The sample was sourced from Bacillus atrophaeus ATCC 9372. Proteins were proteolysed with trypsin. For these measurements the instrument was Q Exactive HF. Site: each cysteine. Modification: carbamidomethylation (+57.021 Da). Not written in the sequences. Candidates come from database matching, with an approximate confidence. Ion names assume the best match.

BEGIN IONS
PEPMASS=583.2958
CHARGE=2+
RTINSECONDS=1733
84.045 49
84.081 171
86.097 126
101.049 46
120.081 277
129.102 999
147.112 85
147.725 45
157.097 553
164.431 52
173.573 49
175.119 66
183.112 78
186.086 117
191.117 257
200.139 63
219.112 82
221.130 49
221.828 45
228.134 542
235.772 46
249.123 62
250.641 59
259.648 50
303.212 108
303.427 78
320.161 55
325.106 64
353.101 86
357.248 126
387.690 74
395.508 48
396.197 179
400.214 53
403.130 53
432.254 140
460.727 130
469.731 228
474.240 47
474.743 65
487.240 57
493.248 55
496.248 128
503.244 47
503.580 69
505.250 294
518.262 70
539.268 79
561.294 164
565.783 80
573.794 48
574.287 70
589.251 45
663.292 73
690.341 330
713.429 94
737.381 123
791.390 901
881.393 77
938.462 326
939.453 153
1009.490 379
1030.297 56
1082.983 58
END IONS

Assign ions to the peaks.
y_1 at 147.112; y_2 at 303.212; y_3 at 432.254; y_4 at 561.294; y_5 at 690.341; y_6 at 791.390; y_6²⁺ at 396.197; y_7 at 938.462; y_7²⁺ at 469.731; y_8 at 1009.490; y_8²⁺ at 505.250; b_2 at 157.097; b_3 at 228.134; y_6-NH3²⁺ at 387.690; y_7-H2O²⁺ at 460.727; y_8-H2O²⁺ at 496.248; a_2 at 129.102; a_3 at 200.139; p-H2O²⁺ at 574.287; int AF-CO at 191.117; int AF at 219.112; int FT at 249.123; int AFT at 320.161; E-H2O immonium at 84.045; K-NH3 immonium at 84.081; F immonium at 120.081

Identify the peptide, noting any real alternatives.
GVAFTEEERK
Posterior probability: 99%

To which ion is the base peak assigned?
The ion at m/z 129.102 is a_2, corresponding to the first 2 residues (GV), charge 1+, minus CO.

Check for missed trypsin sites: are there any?
After R9; 1 in total.